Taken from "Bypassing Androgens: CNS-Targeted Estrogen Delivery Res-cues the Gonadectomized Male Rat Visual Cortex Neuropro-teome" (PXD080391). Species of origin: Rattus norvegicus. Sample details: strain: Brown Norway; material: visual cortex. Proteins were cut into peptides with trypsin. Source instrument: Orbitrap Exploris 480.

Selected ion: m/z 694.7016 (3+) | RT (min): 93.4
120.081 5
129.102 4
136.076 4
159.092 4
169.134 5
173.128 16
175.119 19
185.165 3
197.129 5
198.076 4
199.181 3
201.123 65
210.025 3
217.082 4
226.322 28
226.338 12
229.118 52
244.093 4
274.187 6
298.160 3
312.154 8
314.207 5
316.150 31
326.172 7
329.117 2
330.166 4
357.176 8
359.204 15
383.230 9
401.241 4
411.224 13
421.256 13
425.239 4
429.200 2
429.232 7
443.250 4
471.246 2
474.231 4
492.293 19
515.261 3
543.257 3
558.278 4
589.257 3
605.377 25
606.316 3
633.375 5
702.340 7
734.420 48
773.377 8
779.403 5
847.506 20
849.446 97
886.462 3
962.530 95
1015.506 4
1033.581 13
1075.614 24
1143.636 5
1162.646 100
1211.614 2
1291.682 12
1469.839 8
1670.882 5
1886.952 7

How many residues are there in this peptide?
19 residues.

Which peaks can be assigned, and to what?
175.119 y1, 359.204 y3, 474.231 y4, 589.257 y5, 702.340 y6, 773.377 y7, 886.462 y8, 1015.506 y9, 606.316 y11²⁺, 201.123 b2, 173.128 a2, 159.092 imm W

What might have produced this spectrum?
ISWLTNGVPVEIALDDPSR, probability 98%